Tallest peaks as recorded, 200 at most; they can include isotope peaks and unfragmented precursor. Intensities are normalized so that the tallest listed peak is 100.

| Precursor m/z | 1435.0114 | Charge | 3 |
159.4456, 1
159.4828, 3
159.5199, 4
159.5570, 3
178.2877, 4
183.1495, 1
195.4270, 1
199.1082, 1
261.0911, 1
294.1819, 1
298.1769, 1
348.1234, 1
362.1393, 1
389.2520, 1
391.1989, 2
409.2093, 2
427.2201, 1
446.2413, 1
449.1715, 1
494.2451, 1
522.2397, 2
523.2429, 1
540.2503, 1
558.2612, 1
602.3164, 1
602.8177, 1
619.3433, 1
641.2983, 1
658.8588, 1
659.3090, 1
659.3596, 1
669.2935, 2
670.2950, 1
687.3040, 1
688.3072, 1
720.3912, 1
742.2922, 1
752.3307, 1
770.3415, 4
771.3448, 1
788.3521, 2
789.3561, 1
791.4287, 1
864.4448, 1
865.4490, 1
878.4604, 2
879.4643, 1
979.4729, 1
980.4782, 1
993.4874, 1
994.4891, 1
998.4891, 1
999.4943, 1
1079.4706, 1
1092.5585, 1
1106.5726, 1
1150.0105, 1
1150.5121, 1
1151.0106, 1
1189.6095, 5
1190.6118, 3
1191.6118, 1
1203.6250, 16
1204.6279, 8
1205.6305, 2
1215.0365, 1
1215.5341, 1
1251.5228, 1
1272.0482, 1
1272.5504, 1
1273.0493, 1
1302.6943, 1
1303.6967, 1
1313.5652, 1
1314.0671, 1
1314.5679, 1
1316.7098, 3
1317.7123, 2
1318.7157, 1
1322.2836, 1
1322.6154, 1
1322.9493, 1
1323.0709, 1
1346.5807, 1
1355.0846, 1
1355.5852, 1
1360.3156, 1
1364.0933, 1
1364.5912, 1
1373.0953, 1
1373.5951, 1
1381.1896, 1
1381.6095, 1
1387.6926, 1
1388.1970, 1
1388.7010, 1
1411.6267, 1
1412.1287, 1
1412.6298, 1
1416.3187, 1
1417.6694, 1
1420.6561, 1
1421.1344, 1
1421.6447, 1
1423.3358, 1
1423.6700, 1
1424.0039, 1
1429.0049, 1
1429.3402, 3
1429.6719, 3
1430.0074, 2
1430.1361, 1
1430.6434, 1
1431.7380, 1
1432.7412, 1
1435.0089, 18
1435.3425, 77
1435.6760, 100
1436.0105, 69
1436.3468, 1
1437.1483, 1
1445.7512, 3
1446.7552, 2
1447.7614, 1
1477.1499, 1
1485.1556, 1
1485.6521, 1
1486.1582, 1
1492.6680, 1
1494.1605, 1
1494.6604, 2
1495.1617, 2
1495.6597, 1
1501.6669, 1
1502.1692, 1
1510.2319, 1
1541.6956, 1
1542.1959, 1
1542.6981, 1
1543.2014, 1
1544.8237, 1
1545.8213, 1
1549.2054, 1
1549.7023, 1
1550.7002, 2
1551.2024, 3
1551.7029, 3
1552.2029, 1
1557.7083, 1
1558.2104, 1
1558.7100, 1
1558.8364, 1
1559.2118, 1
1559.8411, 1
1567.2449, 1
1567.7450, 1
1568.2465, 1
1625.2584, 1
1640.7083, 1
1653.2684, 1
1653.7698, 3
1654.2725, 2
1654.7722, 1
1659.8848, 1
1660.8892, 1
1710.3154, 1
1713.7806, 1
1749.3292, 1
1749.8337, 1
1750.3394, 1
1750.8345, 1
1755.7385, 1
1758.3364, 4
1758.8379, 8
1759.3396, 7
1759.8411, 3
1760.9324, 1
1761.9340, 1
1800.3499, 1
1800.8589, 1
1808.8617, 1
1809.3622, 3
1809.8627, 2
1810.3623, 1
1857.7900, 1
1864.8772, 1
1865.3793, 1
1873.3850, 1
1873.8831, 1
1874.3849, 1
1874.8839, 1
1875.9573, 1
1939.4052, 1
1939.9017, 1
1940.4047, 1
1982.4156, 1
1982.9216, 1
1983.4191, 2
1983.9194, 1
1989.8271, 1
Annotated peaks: y5 619.3433, y6 720.3912, y7 791.4287, y8 878.4604, y9 993.4874, y10 1106.5726, y11 1203.6250, y11^2 602.3164, y12 1316.7098, y12^2 658.8588, y13 1445.7512, y14 1558.8364, y15 1659.8848, y16 1760.9324, y17 1875.9573, y25^2 1387.6926, y28^2 1567.2449, y30^2 1653.2684, y32^2 1758.3364, y33^2 1808.8617, y34^2 1873.3850, y36^2 1982.4156, b4 427.2201, b5 558.2612, b6 687.3040, b7 788.3521, b9 998.4891, b21^2 1150.0105, b23^2 1272.0482, b25^2 1373.0953, b27^2 1494.1605, b28^2 1550.7002, y32-H2O^2 1749.3292, y33-NH3^2 1800.3499, y34-NH3^2 1864.8772, b4-H2O 409.2093, b5-H2O 540.2503, b6-H2O 669.2935, b7-H2O 770.3415, b9-H2O 980.4782, b24-H2O^2 1313.5652, b25-H2O^2 1364.0933, b27-H2O^2 1485.1556, b28-H2O^2 1541.6956, a2 199.1082, a6 659.3090, p-H2O^3 1429.0049, p-NH3^3 1429.3402, p^3 1435.0089, internal ME 261.0911, internal PIS 298.1769, internal SME 348.1234, internal MET 362.1393, internal SMET 449.1715, y11^2+i 602.8177, y12^2+i 659.3596, b6-H2O+i 670.2950, b6+i 688.3072, b7-H2O+i 771.3448, b7+i 789.3561, y8+i 879.4643, y9+i 994.4891, b9+i 999.4943, b21^2+i 1150.5121, b21^2+2i 1151.0106, y11+i 1204.6279, y11+2i 1205.6305, b23^2+i 1272.5504, b23^2+2i 1273.0493, b24-H2O^2+i 1314.0671, b24-H2O^2+2i 1314.5679, y12+i 1317.7123, y12+2i 1318.7157, b25-H2O^2+i 1364.5912, b25^2+i 1373.5951, y25^2+i 1388.1970, y25^2+2i 1388.7010, p-NH3^3+i 1429.6719, p-NH3^3+2i 1430.0074, p^3+i 1435.3425, p^3+2i 1435.6760, p^3+3i 1436.0105, y13+i 1446.7552, y13+2i 1447.7614, b27-H2O^2+i 1485.6521, b27-H2O^2+2i 1486.1582, b27^2+i 1494.6604, b27^2+2i 1495.1617, b27^2+3i 1495.6597, b28-H2O^2+i 1542.1959, b28-H2O^2+2i 1542.6981, b28-H2O^2+3i 1543.2014, b28^2+i 1551.2024, b28^2+2i 1551.7029, b28^2+3i 1552.2029, y14+i 1559.8411, y28^2+i 1567.7450, y28^2+2i 1568.2465, y30^2+i 1653.7698, y30^2+2i 1654.2725, y30^2+3i 1654.7722, y15+i 1660.8892, y32-H2O^2+i 1749.8337, y32-H2O^2+2i 1750.3394, y32-H2O^2+3i 1750.8345, y32^2+i 1758.8379, y32^2+2i 1759.3396, y32^2+3i 1759.8411, y16+i 1761.9340, y33-NH3^2+i 1800.8589, y33^2+i 1809.3622, y33^2+2i 1809.8627, y33^2+3i 1810.3623, y34-NH3^2+i 1865.3793, y34^2+i 1873.8831, y34^2+2i 1874.3849, y34^2+3i 1874.8839, y36^2+i 1982.9216, y36^2+2i 1983.4191, y36^2+3i 1983.9194
Interpretation: EPISMETPIGDDEDSHLGDFIEDTTLELPLDSATTE[Methyl]SLR
Confidence: low, 50%
Other candidates: EPISMETPIGDDEDSHLGDFIEDTTLELPLDSATTESLR[Methyl] [low, 40%]
Source protein: RNA polymerase sigma factor RpoD (rpoD, P00579) | Position in protein: 503-541 | Organism: Escherichia coli

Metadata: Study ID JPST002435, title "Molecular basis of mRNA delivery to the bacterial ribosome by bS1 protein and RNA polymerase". The origin of the sample is Escherichia coli. Whole-cell cross-linking of E. coli, RpoB pull-down, digestion, peptide size-exclusion chromatography fractionation; LC-MS/MS on Orbitrap Fusion Lumos. Conditions of this sample: fraction: peptide SEC fraction 5. enzyme=trypsin. Spectra were acquired by HCD fragmentation; the instrument was Orbitrap Fusion Lumos.